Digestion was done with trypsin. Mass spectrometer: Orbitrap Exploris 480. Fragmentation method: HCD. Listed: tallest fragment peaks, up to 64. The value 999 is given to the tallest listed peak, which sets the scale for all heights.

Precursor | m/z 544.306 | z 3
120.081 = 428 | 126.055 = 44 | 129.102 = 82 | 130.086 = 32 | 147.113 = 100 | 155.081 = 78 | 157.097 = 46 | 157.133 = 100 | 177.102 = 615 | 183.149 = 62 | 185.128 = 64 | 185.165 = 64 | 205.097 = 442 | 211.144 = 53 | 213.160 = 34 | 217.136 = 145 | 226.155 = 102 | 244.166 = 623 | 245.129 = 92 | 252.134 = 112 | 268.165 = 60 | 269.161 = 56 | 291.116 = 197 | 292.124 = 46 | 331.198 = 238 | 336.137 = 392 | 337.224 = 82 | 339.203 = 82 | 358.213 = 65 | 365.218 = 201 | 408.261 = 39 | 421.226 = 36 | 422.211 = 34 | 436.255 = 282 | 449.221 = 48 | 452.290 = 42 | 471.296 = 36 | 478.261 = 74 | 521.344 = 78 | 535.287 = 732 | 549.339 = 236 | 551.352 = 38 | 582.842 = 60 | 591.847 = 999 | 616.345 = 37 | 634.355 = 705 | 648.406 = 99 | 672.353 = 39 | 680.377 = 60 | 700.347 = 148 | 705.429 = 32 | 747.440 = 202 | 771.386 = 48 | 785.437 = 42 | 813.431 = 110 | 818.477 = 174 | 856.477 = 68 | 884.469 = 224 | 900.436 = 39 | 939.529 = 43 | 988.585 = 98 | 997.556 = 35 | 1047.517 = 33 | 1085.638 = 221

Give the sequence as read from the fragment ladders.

Taking the precursor at m/z 544.306 with its charge of 3+, we get a neutral mass of 1629.896 Da.

For the y series, read from the C-terminus and start from water plus a proton (19.018):
y1 147.113: +128.095 = K
y2 244.166: +97.053 = P
y3 331.198: +87.032 = S
y4 478.261: +147.063 = F
y5 535.287: +57.026 = G
y6 634.355: +99.068 = V
y7 747.440: +113.085 = L/I
y8 818.477: +71.037 = A
y10 988.585: +170.108 = a gap, perhaps A + V, or G + L/I
y11 1085.638: +97.053 = P
Whole peptide (MH+) minus the last y ion: 545.27 = an unread stretch

Here is the b series, read from the N-terminus and starting from a proton (1.007):
b2 205.097: +204.090 = a gap, perhaps F + G
b3 336.137: +131.040 = M
b4 449.221: +113.084 = L/I
b 700.347: +251.126 = an unread stretch
b 813.431: +113.084 = L/I
b 884.469: +71.038 = A
b 997.556: +113.087 = L/I

Between the cleavages of b 449.221 and y 1085.638, by the precursor mass: 97.05 = P
Between the cleavages of b 700.347 and y 988.585, by the precursor mass: 57.02 = G

So far the sequence reads (204.090 Da)MLPPGLALVGFSPK, with masses in place of the unread parts. Read L as L or I.

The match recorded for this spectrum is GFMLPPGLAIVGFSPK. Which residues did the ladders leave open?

204.090 = GF (calculated 204.090)
Total: 1629.895 Da calculated, 1629.896 Da from the precursor.

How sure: confident, 99%
Fragment assignments: imm F 120.081 | y_1-H2O 129.102 | y_1-NH3 130.086 | y_1 147.113 | int(PG) 155.081 | y_3-H2O++ 157.097 | int(LA-CO) 157.133 | a_2 177.102 | int(LP-CO) 183.149 | int(LA) 185.128 | int(IV-CO) 185.165 | b_2 205.097 | int(LP) 211.144 | int(IV) 213.160 | int(ML-CO) 217.136 | y_2-H2O 226.155 | y_2 244.166 | int(ML) 245.129 | int(PPG) 252.134 | int(PGL) 268.165 | y_3 331.198 | b_3 336.137 | int(PGLA) 339.203 | y_7-H2O++ 365.218 | a_4 421.226 | int(PPGLA) 436.255 | b_4 449.221 | int(PGLAI) 452.290 | y_4 478.261 | y_5 535.287 | int(PPGLAI) 549.339 | int(PGLAIV) 551.352 | y_12-H2O++ 582.842 | y_12++ 591.847 | y_6-H2O 616.345 | y_6 634.355 | a_7 672.353 | b_7 700.347 | y_7 747.440 | a_8 785.437 | b_8 813.431 | y_8 818.477 | a_9 856.477 | b_9 884.469 | y_10 988.585 | b_10 997.556 | y_11 1085.638